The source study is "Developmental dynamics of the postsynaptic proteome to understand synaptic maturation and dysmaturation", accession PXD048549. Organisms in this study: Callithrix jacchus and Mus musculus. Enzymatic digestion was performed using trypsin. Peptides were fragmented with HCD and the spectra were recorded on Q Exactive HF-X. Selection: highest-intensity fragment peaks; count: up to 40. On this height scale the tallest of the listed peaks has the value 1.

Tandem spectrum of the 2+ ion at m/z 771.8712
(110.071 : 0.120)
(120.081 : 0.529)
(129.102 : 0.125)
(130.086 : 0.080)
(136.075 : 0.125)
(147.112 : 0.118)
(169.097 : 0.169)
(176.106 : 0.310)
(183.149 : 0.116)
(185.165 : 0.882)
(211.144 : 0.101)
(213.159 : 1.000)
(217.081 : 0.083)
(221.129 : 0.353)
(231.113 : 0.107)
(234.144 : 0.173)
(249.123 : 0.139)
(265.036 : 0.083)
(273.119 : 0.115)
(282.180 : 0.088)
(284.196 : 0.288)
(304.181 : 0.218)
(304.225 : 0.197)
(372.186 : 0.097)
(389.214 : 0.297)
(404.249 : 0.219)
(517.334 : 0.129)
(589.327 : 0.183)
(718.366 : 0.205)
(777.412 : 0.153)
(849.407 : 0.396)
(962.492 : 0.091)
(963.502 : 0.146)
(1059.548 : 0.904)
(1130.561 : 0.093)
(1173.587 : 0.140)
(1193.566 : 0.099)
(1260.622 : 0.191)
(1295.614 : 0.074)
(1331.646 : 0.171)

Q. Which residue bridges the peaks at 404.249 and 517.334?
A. Subtraction gives 113.085, which matches the residue mass of leucine or isoleucine (L/I) (113.084).

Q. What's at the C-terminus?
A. Lysine, i.e. K.

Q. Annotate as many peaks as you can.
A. 147.112 y1, 234.144 y2, 404.249 y4, 517.334 y5, 777.412 y7, 389.214 y7(2+), 1193.566 y11, 249.123 b2, 129.102 y1-H2O, 130.086 y1-NH3, 231.113 b2-H2O, 221.129 a2, 284.196 internal-LGI, 120.081 immonium F

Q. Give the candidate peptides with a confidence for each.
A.
1) FTTDDSVC[Carboxymethyl]VLGISK (99%)

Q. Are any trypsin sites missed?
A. It has none.

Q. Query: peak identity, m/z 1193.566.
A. The peak at m/z 1193.566 is assigned to y11, which represents the last 11 residues (DDSVCVLGISK), charge 1+.

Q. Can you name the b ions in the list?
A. b2.